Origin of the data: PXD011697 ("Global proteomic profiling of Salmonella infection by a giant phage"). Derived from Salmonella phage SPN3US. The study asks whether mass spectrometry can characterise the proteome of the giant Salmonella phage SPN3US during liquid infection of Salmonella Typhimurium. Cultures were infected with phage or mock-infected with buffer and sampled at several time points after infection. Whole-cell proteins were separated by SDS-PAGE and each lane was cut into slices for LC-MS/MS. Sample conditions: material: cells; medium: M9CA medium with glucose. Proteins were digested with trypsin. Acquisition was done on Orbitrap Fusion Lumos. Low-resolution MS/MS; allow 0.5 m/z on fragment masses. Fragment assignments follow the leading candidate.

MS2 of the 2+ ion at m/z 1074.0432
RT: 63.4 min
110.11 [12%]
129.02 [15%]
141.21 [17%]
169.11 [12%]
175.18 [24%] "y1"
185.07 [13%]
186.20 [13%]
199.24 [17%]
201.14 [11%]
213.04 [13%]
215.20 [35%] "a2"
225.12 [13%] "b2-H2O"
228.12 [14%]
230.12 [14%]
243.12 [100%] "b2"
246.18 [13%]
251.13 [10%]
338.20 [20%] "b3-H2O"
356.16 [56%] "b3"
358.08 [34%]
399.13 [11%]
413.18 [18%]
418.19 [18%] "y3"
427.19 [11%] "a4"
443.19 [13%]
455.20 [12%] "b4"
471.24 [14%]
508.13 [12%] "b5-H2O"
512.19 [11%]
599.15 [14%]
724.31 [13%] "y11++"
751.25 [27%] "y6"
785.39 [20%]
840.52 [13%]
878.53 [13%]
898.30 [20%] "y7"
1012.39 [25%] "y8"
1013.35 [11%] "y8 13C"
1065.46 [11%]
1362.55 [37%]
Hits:
#1 ELIVASSYSK(cam)NFGLYNER [strong]
Molecular formula: C96H147N25O31
Calculated monoisotopic mass: 2146.0695 Da
Bond coverage: 9 of 17
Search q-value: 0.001